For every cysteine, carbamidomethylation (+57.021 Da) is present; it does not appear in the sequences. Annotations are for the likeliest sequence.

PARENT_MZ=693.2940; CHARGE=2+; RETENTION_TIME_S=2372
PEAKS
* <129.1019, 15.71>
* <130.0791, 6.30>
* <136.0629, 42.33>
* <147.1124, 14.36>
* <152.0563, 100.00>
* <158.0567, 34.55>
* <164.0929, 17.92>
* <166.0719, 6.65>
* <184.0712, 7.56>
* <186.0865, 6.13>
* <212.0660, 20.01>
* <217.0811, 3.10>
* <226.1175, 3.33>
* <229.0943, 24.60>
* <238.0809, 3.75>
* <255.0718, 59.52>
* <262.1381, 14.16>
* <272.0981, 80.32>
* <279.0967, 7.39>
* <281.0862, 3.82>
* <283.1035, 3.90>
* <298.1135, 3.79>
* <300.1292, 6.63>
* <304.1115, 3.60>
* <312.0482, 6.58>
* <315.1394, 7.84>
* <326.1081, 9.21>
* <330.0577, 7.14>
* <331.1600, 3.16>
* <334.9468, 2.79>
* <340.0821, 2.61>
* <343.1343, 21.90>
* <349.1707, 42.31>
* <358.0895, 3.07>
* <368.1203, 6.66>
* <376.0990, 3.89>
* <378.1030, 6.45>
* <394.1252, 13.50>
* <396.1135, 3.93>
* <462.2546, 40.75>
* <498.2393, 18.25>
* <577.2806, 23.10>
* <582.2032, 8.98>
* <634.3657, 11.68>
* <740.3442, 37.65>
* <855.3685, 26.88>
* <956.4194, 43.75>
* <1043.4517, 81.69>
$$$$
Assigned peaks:
m/z 147.11: y1 +K
m/z 262.14: y2 +D
m/z 349.17: y3 +S
m/z 462.25: y4 +L
m/z 577.28: y5 +D
m/z 740.34: y6 +Y
m/z 855.37: y7 +D
m/z 956.42: y8 +T
m/z 1043.45: y9 +S
m/z 158.06: b1 +[Carbamyl]-N
m/z 272.10: b2 +N
m/z 343.13: b3 +A
m/z 129.10: y1-18
m/z 331.16: y3-18
m/z 255.07: b2-17
m/z 326.11: b3-17
m/z 315.14: a3
m/z 186.09: internal-NA
m/z 217.08: internal-TD
m/z 279.10: internal-DY
m/z 304.11: internal-STD
m/z 394.13: internal-DYD
Top hit: [Carbamyl]-NNASTDYDLSDK (85%)
Mods: carbamylation on the N-terminus; Error: -0.6 ppm; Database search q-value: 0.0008; Measured neutral mass: 1384.573 Da; Residues whose order the peaks leave open: none

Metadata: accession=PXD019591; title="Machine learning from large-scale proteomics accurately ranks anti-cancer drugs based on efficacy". The analysed material came from Homo sapiens. Sample details: material: cancer cell line. The peptides result from digestion with trypsin. The instrument was Q Exactive Plus.